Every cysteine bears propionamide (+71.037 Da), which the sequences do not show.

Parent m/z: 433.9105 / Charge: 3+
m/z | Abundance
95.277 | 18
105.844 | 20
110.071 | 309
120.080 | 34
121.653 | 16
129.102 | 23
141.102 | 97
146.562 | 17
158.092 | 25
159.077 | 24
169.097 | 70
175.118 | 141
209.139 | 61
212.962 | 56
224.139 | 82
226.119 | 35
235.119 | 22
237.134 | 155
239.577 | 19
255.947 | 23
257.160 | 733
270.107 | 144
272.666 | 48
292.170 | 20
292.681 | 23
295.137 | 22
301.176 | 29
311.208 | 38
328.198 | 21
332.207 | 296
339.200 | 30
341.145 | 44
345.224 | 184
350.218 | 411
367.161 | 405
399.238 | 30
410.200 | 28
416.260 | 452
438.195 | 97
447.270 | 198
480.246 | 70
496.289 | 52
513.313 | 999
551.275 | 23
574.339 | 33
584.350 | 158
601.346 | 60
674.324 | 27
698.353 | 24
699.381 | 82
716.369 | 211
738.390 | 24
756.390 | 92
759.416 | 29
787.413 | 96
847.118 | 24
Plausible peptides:
  HVLPPGDAPAGLR	0.99
Mods: none
Elemental formula: C58H94N18O16
Theoretical neutral mass: 1298.7095 Da
Mass error: +0.1 ppm
Bond coverage: 10 of 12
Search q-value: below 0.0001
Protein: Dihydropyrimidinase (DPYS, E1BFN6)
Location: 75-87
Neutral mass: 1298.710 Da
Fragment annotation: 513.313 y5, 257.160 y5^2, 416.260 y4, 350.218 b3, 367.161 int PPGD, 110.071 imm H, 332.207 b3-H2O, 716.369 b7, 447.270 b4, 345.224 y3, 584.350 y6, 237.134 b2, 270.107 int PGD, 175.118 y1, 438.195 int PPGDA, 141.102 int AP-CO, 787.413 b8, 699.381 y7, 224.139 b4^2, 169.097 int AP, 209.139 a2, 601.346 b6, 496.289 y5-NH3, 272.666 b5^2, 341.145 int PGDA, 226.119 int PAG, 339.200 int PAGL, 399.238 y4-NH3, 759.416 a8, 301.176 b6^2, 158.092 y1-NH3, 738.390 y8-H2O, 292.681 y6^2, 328.198 y3-NH3, 292.170 b6-H2O^2

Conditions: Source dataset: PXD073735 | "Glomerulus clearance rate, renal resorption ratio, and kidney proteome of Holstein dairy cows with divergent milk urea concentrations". The biological source of the sample is Bos taurus. Protease for the digest: trypsin. Instrument of acquisition: Q Exactive HF.